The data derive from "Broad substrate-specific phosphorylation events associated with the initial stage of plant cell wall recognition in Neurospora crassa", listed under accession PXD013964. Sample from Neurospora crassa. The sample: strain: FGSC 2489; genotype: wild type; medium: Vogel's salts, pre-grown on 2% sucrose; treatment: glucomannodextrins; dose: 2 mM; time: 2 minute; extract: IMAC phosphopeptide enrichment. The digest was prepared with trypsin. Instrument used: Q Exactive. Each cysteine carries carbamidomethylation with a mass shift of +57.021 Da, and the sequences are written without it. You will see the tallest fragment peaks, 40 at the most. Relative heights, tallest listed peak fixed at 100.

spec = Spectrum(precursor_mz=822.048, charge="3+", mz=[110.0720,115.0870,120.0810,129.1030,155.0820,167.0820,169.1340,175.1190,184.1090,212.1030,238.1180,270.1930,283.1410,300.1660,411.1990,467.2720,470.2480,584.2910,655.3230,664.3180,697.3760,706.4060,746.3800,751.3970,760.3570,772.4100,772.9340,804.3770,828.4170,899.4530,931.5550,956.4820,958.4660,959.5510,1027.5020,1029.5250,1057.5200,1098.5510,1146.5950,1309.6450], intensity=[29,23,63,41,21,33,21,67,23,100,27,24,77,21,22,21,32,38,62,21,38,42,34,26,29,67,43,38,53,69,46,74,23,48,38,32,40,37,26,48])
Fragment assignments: {"212.1030": "internal PN", "283.1410": "internal PNA", "899.4530": "y8", "175.1190": "y1", "655.3230": "y12 2+", "828.4170": "y7", "1309.6450": "y12", "1057.5200": "b10-H3PO4", "584.2910": "y5", "697.3760": "y6", "804.3770": "b7-H3PO4", "1098.5510": "y10", "470.2480": "y4", "110.0720": "Imm-H", "270.1930": "b2", "184.1090": "internal PN-CO", "411.1990": "internal PNAQ", "664.3180": "b5", "467.2720": "b4-H3PO4", "155.0820": "internal PG"}
Possible peptides:
1. RLS[+79.9663]QVAS[+79.9663]PGVPNAQAMLNHASR: near certain, 99%
Theoretical neutral mass: 2463.1243 Da
Matched intensity: 53%
Backbone bonds with an ion: 10 of 21
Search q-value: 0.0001
Protein's organism: Neurospora crassa
Neutral mass: 2463.122 Da